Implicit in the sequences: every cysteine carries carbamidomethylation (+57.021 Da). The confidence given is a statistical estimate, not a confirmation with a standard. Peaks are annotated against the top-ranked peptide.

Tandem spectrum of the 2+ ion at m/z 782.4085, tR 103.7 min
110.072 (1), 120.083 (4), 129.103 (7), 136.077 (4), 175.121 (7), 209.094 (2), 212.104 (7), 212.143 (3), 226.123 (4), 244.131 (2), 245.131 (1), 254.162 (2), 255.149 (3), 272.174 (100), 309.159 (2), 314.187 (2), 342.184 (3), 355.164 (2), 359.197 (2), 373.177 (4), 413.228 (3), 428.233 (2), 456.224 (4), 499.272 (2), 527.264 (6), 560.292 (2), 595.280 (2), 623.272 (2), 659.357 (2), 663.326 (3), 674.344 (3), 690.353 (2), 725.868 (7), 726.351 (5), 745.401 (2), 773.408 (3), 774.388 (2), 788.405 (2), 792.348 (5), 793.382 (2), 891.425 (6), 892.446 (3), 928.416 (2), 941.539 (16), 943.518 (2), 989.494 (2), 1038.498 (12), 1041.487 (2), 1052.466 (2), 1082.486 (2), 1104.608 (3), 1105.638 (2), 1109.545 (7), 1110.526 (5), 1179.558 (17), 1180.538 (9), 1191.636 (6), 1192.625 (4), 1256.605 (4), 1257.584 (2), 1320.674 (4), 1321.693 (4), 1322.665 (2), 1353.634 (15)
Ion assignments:
ion	m/z
y1+ +R	175.121
y5+	745.401
y7+ +PV	941.539
y8+ +Y	1104.608
y9+ +S	1191.636
y10+ +E	1320.674
b2+ +DK	244.131
b3+ +E	373.177
b5+ +SY	623.272
b2-H2O+	226.123
b3-H2O+	355.164
a5+	595.280
p-H2O++	773.408
F immonium	120.083
Y immonium	136.077
Hits:
  DKESYPVFYLFR [secure]
PTMs: none | Formula: C76H106N16O20 | Mass error: +16.3 ppm | Backbone bonds with an ion: 6 of 11 | Source protein: Endoplasmic reticulum resident protein 29 (ERP29, P30040) | Protein's organism: Homo sapiens | Specificity: one end was not made by the enzyme | Residues whose order the peaks leave open: D1-K2, P6-V7, F8-F11

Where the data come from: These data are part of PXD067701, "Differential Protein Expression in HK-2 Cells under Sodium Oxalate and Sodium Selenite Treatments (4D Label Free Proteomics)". Taxon: Homo sapiens. Conditions of this sample: strain: HK-2; material: cells. Cleaved with trypsin. Instrument: Q Exactive (fragmentation by HCD).